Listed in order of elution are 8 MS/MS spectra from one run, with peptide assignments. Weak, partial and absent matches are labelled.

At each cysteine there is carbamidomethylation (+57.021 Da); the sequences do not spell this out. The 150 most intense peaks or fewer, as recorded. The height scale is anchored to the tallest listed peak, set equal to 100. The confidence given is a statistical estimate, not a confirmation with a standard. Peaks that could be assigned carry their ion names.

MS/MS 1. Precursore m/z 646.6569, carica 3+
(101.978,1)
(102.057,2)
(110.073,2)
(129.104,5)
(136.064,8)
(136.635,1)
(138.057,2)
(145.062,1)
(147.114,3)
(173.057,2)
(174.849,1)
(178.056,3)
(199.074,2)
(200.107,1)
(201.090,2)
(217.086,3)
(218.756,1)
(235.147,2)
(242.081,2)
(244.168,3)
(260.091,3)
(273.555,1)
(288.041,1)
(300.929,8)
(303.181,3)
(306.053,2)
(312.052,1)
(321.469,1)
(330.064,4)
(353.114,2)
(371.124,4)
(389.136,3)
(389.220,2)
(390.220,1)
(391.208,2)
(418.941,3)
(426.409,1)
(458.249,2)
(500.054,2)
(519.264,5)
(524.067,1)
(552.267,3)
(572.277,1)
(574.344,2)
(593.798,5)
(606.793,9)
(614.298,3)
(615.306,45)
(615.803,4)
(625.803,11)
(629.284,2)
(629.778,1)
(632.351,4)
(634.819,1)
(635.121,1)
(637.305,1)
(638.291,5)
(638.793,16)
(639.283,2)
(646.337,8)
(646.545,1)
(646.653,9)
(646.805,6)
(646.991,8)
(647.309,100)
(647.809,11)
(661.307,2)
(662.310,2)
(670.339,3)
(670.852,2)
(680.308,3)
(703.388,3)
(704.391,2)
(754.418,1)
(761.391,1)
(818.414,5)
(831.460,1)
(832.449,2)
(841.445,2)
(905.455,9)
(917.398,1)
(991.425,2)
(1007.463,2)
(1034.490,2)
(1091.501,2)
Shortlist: unknown

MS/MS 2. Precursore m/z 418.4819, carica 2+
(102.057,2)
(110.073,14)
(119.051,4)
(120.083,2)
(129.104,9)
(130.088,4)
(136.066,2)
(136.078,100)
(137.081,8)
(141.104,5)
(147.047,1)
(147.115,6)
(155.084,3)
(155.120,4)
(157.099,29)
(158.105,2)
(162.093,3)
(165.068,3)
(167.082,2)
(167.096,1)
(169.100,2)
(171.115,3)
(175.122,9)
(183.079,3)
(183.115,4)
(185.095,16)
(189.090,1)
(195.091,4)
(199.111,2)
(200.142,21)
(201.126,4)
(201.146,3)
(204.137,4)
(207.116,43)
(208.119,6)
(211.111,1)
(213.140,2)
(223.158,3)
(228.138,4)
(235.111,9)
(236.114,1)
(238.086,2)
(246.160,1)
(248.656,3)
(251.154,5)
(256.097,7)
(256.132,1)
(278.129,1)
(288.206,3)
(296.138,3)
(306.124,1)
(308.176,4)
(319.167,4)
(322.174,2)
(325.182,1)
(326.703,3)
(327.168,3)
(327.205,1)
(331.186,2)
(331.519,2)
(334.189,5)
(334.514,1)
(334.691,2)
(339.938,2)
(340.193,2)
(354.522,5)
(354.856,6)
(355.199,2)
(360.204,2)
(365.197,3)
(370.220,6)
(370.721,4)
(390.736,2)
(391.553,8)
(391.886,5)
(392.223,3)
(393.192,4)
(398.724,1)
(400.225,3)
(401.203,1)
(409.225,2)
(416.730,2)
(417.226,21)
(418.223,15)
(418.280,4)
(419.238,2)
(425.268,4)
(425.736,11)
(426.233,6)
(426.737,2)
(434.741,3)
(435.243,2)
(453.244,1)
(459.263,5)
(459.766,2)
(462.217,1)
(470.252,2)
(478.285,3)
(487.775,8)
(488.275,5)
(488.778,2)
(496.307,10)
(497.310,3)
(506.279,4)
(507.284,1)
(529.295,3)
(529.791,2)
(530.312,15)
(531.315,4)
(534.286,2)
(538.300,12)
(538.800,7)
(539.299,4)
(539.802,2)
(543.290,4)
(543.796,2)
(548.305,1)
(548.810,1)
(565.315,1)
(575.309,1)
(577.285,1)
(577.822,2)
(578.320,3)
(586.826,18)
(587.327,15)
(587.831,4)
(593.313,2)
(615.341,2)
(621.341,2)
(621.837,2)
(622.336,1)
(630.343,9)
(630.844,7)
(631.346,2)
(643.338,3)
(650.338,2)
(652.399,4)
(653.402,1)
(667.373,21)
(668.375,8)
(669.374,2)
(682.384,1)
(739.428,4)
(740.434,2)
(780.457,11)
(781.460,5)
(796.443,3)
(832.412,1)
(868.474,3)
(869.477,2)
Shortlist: not identified

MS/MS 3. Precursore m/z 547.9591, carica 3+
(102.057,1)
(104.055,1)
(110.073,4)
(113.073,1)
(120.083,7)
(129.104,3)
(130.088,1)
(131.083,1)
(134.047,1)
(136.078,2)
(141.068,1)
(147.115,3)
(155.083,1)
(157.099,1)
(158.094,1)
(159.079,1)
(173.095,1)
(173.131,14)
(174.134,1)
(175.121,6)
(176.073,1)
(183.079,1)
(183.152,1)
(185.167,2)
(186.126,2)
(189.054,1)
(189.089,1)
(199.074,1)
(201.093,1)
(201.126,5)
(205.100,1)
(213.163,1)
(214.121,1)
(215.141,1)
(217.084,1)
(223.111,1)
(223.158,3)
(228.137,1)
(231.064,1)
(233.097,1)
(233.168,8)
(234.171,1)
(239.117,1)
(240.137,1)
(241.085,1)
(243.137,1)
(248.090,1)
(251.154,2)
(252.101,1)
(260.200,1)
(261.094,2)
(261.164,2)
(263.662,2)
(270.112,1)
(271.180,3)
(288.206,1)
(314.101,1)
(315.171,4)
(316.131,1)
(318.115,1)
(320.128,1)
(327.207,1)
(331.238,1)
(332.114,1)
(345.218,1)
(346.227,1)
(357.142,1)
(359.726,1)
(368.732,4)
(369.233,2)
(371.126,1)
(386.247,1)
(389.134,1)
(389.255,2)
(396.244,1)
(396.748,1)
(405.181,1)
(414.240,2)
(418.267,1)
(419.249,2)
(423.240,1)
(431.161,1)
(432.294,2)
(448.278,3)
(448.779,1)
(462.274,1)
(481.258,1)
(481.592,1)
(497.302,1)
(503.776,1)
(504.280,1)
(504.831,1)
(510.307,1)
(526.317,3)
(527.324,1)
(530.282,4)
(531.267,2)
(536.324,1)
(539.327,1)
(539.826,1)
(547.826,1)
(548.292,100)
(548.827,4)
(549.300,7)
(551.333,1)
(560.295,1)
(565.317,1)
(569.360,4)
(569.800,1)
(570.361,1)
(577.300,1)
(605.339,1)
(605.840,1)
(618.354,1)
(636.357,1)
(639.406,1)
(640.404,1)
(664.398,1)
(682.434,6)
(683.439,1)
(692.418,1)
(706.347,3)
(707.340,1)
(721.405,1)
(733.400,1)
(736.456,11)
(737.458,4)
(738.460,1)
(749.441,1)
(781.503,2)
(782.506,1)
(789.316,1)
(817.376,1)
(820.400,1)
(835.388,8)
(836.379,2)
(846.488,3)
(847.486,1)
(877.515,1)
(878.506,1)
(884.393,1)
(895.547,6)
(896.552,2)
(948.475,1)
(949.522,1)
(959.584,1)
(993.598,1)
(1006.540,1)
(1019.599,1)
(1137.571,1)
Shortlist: not identified

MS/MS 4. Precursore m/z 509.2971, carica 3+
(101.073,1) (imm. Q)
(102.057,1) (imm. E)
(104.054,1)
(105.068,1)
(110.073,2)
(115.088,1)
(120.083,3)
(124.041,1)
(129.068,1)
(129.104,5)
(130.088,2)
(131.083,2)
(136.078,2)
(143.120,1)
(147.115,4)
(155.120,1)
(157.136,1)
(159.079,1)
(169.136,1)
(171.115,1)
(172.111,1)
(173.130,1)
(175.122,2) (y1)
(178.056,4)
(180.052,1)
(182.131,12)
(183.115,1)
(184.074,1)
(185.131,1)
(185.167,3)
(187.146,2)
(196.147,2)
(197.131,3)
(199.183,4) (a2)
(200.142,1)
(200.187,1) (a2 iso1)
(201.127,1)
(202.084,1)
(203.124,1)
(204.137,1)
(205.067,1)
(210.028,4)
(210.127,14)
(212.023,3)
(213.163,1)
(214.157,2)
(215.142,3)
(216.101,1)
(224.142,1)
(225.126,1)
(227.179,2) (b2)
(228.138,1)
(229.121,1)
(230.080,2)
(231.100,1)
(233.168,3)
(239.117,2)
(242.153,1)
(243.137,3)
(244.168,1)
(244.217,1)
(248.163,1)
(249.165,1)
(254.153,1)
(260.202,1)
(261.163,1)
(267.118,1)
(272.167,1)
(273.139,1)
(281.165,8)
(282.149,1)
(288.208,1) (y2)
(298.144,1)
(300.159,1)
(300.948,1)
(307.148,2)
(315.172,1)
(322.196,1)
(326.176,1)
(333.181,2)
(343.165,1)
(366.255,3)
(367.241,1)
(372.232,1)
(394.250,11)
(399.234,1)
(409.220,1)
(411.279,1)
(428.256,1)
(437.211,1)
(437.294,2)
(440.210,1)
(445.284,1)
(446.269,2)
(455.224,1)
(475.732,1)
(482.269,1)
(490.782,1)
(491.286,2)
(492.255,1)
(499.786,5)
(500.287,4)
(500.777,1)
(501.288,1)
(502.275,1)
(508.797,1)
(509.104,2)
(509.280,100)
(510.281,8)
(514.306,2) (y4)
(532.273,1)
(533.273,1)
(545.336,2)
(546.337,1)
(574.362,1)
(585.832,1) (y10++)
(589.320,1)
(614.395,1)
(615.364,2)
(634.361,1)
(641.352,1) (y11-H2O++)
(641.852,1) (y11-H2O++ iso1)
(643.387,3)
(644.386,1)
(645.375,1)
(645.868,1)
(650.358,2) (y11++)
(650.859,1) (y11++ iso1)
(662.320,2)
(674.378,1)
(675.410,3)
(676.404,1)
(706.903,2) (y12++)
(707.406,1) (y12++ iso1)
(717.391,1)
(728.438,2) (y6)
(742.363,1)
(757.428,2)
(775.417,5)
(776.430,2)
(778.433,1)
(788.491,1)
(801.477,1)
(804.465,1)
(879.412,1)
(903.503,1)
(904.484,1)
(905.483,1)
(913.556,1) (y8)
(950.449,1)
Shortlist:
  IIEEQGKLTPELR | 0.85
  something else | 0.15
Molecular formula: C67H116N18O22; Calculated monoisotopic mass: 1524.8512 Da; Precursor error: +12.0 ppm; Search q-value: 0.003

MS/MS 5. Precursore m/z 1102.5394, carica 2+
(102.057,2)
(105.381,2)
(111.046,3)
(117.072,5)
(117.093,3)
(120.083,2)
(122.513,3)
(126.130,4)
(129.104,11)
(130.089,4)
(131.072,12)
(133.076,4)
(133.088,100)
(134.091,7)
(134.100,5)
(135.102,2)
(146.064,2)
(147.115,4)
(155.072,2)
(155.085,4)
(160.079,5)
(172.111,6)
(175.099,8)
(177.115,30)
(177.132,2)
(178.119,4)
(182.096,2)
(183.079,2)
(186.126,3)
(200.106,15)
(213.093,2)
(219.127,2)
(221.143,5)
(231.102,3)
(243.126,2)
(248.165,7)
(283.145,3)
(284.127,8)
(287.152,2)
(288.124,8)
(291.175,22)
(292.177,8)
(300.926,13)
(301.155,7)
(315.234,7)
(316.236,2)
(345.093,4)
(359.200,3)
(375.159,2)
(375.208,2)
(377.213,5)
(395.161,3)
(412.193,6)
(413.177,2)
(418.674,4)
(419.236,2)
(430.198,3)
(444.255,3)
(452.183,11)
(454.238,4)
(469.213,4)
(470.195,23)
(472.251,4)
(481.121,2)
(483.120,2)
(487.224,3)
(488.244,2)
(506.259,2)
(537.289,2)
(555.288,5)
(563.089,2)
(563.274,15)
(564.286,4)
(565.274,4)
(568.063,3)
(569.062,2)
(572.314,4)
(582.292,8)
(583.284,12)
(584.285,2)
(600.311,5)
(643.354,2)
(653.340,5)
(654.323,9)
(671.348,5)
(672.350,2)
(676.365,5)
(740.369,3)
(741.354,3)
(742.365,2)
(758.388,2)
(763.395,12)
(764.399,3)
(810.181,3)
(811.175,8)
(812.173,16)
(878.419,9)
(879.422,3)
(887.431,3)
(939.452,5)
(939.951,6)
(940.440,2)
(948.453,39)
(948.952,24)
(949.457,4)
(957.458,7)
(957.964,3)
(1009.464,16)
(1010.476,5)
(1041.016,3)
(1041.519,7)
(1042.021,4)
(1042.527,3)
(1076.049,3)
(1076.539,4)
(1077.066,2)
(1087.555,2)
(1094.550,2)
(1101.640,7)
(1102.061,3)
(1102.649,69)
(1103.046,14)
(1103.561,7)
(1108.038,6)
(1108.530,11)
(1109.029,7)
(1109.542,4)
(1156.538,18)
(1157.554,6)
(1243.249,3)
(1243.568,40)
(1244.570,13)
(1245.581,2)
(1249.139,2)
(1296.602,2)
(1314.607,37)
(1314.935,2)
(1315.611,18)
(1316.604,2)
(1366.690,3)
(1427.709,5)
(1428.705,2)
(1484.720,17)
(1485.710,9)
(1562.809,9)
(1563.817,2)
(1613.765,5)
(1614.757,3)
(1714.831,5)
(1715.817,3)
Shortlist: not identified

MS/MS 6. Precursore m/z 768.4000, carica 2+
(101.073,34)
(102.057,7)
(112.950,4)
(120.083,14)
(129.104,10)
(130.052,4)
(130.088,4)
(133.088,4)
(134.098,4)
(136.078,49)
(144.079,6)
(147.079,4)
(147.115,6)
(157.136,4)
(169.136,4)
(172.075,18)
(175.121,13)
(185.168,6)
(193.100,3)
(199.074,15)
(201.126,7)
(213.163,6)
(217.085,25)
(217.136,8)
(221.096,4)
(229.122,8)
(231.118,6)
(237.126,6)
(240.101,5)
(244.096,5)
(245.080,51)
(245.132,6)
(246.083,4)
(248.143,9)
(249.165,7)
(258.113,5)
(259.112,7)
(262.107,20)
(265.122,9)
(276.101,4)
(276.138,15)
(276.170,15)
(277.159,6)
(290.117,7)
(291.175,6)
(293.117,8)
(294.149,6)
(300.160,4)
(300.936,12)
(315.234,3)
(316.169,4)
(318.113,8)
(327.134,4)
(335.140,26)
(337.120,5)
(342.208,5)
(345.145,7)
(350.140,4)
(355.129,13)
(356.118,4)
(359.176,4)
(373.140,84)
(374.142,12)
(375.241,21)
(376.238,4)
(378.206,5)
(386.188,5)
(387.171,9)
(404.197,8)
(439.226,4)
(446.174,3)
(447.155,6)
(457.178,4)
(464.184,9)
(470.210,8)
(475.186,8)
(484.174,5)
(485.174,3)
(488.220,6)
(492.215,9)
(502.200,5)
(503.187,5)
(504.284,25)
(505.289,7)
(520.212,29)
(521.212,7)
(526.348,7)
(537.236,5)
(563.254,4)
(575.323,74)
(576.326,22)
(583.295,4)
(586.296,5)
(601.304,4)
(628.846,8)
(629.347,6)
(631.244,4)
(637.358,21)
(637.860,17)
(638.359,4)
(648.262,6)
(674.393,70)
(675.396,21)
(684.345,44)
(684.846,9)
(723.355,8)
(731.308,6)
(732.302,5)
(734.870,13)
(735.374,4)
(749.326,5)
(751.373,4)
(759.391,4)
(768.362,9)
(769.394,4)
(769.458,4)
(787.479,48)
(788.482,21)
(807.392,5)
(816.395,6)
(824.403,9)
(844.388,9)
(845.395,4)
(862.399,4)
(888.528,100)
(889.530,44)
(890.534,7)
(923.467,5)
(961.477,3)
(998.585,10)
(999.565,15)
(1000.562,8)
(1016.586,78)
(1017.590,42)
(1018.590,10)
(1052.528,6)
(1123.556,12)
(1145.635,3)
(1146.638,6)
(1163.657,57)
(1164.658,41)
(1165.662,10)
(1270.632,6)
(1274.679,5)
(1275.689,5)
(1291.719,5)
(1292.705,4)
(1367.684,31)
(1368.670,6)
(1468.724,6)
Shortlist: unidentified

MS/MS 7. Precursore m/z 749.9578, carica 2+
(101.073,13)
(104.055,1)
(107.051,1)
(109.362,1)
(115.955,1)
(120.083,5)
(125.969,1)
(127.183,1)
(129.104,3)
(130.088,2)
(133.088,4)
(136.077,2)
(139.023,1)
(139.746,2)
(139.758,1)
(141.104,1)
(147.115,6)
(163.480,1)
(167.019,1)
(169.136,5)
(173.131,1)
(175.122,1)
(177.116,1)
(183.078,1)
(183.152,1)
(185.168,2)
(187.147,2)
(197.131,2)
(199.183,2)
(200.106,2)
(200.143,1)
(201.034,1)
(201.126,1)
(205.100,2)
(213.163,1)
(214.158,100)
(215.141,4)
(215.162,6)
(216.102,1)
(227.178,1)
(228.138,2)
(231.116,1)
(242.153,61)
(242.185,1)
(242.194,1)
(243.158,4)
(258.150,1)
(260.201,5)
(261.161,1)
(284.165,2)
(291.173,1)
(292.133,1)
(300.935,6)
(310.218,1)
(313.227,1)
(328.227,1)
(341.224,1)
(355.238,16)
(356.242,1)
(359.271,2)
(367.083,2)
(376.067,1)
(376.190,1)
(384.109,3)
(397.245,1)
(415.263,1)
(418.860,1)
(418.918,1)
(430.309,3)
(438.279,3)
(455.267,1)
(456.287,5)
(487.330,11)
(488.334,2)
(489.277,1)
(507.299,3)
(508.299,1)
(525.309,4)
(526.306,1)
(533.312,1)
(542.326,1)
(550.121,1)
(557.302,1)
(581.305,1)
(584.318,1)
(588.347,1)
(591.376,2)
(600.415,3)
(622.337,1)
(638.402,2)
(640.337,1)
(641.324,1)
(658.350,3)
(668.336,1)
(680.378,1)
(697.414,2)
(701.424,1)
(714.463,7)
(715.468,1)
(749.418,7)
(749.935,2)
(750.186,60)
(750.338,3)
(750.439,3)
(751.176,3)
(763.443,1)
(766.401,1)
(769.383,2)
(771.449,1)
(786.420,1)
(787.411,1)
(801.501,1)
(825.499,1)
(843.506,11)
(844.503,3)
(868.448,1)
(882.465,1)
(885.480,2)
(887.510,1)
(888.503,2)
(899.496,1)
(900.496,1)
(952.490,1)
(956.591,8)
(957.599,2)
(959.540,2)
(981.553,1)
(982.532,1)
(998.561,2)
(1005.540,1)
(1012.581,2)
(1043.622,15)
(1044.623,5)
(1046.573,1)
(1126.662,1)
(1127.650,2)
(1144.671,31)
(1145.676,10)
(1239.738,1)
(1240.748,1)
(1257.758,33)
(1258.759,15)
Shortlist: none found

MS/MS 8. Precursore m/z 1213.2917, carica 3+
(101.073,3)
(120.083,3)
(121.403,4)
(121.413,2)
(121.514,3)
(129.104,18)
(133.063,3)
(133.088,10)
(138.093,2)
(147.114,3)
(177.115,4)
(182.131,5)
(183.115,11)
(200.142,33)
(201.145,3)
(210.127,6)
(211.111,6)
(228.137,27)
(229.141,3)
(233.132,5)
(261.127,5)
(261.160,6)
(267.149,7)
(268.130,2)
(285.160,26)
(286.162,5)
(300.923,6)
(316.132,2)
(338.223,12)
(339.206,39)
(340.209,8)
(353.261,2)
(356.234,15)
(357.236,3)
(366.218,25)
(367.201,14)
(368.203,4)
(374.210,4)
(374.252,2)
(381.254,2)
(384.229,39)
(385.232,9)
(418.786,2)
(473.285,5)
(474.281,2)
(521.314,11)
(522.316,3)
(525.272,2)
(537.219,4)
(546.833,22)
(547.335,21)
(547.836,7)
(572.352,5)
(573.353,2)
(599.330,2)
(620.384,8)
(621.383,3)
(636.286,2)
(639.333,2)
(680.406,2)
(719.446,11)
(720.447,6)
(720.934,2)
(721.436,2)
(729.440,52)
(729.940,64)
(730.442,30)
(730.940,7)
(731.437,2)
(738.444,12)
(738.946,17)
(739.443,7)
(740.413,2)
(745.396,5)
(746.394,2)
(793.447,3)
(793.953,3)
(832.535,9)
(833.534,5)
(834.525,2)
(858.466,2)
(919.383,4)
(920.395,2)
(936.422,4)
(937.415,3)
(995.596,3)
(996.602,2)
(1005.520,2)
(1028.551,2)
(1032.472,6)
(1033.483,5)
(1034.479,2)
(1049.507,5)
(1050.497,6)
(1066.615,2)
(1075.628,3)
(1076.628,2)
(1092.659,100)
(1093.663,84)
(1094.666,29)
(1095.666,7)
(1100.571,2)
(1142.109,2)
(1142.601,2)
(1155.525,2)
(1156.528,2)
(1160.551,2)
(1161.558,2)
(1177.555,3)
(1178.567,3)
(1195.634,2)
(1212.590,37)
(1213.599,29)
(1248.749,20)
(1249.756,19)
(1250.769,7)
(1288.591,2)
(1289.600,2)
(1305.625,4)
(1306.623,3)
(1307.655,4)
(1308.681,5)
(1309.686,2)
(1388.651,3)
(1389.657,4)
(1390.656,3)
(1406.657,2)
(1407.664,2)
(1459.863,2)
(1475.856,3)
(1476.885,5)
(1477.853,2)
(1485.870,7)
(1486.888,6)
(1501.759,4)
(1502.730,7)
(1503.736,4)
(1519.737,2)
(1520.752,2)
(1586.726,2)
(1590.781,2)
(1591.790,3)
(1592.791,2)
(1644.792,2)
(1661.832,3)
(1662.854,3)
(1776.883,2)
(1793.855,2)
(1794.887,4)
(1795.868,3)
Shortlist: no reliable match

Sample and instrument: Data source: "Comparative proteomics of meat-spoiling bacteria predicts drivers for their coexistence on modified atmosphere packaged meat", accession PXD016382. The sample: material: bacterial cells; medium: meat simulation medium; time: exponential growth phase. Cleaved with trypsin. For these measurements the instrument was Q Exactive HF-X and fragmentation was done by HCD.